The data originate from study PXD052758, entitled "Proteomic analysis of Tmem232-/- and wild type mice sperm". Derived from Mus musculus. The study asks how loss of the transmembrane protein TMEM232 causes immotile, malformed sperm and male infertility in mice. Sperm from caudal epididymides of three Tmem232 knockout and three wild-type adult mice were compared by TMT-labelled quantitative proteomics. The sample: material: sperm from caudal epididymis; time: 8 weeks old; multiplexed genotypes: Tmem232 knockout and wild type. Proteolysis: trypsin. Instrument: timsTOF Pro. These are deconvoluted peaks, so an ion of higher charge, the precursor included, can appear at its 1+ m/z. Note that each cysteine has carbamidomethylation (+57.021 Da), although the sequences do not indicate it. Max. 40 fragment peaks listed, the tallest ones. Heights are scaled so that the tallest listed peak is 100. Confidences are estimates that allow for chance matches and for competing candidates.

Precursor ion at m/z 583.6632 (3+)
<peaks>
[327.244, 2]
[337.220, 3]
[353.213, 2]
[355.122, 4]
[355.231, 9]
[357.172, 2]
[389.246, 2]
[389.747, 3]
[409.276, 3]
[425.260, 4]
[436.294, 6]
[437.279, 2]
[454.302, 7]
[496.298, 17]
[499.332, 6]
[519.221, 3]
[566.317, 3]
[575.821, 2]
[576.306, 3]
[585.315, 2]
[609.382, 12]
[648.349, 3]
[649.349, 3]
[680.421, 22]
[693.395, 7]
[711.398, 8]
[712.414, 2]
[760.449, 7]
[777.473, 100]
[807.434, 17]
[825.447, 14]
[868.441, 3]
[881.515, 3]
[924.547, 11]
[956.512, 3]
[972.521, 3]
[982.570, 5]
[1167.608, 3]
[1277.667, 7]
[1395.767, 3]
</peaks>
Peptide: TILTTSHAFPYIKTR
Assignment confidence: 60%
Alternatives: something unlisted, 40%
Annotation:
680.421 → y5
777.473 → y6
389.246 → y6^2
924.547 → y7
711.398 → y12^2
825.447 → b8
972.521 → b9
499.332 → y4-18
760.449 → y6-17
807.434 → b8-18